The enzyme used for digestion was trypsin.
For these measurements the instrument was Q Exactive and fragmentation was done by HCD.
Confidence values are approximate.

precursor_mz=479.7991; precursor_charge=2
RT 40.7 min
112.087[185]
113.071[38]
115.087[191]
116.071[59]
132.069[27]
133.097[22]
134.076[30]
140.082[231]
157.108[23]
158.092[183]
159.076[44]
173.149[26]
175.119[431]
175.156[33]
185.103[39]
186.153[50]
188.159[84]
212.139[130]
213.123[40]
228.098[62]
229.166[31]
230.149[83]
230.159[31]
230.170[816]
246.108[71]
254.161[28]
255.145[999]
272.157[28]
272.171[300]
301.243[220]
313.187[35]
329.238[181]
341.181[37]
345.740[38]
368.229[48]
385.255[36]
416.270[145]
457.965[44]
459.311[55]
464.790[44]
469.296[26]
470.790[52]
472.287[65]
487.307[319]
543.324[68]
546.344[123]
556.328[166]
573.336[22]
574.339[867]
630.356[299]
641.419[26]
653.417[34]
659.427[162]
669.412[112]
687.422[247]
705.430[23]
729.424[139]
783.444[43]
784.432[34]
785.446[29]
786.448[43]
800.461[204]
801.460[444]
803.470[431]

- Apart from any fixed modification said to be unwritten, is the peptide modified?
  Yes, it carries a TMT 6/10/11-plex tag on the N-terminus.

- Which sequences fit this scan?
  #1 [+229.1629]-VSASLPR (very strong, 99%)

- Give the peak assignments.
  175.12,y1
272.17,y2
385.26,y3
472.29,y4
543.32,y5
630.36,y6
329.24,b1
416.27,b2
487.31,b3
574.34,b4
687.42,b5
157.11,y1-H2O
158.09,y1-NH3
254.16,y2-H2O
255.15,y2-NH3
368.23,y3-NH3
469.30,b3-H2O
556.33,b4-H2O
669.41,b5-H2O
301.24,a1
459.31,a3
546.34,a4
659.43,a5
470.79,parent-H2O++
159.08,int(SA)
228.10,int(SAS-H2O)
246.11,int(SAS)
112.09,Imm-R-NH3
230.17,cleaved tag

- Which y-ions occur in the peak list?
  y1, y2, y3, y4, y5 and y6.

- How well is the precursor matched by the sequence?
  Taking 479.7978 as the calculated m/z, the error equals +2.7 ppm.

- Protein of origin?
  LIM domain 7 (LMO7, A0A5F9CCE3), residues 1067 to 1073.

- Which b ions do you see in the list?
  b1, b2, b3, b4 and b5.